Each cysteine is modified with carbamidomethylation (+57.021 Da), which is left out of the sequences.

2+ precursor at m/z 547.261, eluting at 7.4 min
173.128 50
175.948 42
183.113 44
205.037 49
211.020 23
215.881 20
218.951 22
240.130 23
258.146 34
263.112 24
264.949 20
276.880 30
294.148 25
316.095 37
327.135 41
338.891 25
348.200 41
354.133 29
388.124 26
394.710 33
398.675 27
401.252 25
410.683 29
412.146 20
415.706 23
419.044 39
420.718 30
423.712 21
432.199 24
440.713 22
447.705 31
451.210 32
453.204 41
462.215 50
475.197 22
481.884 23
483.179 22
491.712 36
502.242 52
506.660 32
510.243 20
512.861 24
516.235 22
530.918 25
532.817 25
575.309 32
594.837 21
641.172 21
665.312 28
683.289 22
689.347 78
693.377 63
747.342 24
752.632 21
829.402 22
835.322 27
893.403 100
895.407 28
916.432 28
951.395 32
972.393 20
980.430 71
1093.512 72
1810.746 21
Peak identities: {"173.128": "a2", "183.113": "b2-H2O", "240.130": "b3-H2O", "258.146": "b3", "462.215": "y4", "575.309": "y5", "689.347": "y6", "747.342": "b7", "829.402": "y8-CH4SO", "893.403": "y8", "916.432": "y9-CH4SO", "980.430": "y9"}
First choice: LSGM(ox)NLDAEK 99%
Molecular formula: C44H76N12O18S | Monoisotopic mass: 1092.5121 Da | Matched intensity: 27% | Bonds covered: 7 of 9 | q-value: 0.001 | Protein match: YidE family protein (VNG_7101, O52005) | Location: 175-184 | Taxon: Halobacterium salinarum

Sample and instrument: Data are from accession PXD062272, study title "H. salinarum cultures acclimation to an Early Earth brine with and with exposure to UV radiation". The sample comes from Halobacterium salinarum NRC-1. Conditions of this sample: strain: NRC-1; material: cell envelope extract; extract: cell envelope proteins, tryptic digest. The digest was prepared with trypsin. These spectra were measured on maXis.